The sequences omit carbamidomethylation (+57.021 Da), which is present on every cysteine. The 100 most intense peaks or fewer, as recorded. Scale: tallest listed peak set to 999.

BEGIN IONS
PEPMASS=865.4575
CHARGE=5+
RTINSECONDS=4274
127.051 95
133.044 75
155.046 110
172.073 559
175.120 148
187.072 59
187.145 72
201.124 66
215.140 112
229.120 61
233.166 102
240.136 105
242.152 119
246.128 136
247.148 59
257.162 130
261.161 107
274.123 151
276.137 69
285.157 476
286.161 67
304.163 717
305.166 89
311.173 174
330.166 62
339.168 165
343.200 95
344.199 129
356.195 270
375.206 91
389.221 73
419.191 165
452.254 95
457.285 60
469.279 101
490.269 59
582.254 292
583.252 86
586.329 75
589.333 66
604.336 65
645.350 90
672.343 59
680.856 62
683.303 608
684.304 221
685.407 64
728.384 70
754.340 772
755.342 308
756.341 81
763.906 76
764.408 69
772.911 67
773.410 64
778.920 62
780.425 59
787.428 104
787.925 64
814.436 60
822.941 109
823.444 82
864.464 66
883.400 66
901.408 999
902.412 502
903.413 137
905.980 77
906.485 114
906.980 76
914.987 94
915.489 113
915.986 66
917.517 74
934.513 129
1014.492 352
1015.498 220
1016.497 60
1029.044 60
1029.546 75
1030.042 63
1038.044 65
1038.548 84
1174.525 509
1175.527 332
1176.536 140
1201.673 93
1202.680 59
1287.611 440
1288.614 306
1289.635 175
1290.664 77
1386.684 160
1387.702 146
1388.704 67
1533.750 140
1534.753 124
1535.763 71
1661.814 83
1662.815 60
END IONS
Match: GNLALNTLHPAVSVGQ(deam)ATTVEIFLTLQFVLCIFATYDER (likely, 80%)
Precursor neutral mass: 4322.251 Da
Peak annotations:
901.408: y7
754.340: y6
304.163: y2
683.303: y5
172.073: b2
1174.525: y9
902.412: y7 isotope
285.157: b3
1287.611: y10
1014.492: y8
1175.527: y9 isotope
755.342: y6 isotope
1288.614: y10 isotope
582.254: y4
356.195: b4
684.304: y5 isotope
1015.498: y8 isotope
339.168: b4-NH3
419.191: y3
1386.684: y11
274.123: int LC
175.120: y1
1533.750: y12
1176.536: y9 2nd isotope
903.413: y7 2nd isotope
246.128: int LC-CO
257.162: a3
934.513: b9
1534.753: y12 isotope
242.152: int LQ
915.489: b19-H2O++ isotope
215.140: int TL
155.046: b2-NH3
822.941: b17++
261.161: int IF
787.428: b16++
233.166: int IF-CO
469.279: b5
343.200: int TLQ
452.254: b5-NH3
914.987: b19-H2O++
1201.673: b12
375.206: int QFV
305.166: y2 isotope
1038.548: b21++ isotope
1661.814: y13
823.444: b17++ isotope
756.341: y6 2nd isotope
133.044: imm C(cam)
1029.546: b21-H2O++ isotope
389.221: int LQF
187.145: int TL-CO
1535.763: y12 2nd isotope
276.137: int QF
286.161: b3 isotope
883.400: y7-H2O
201.124: int TV
915.986: b19-H2O++ 2nd isotope
1038.044: b21++
787.925: b16++ isotope
1030.042: b21-H2O++ 2nd isotope
330.166: int TVE
229.120: int VE
1016.497: y8 2nd isotope
814.436: b17-NH3++
1662.815: y13 isotope
1029.044: b21-H2O++
490.269: int TLQF
1202.680: b12 isotope
187.072: int GQ(deam)
780.425: b8-NH3

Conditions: The sample is from Homo sapiens. Sample details: material: lens fiber cells; extract: urea-insoluble fraction. The sample was digested using trypsin. The spectra come from Q Exactive, and fragmentation was by HCD.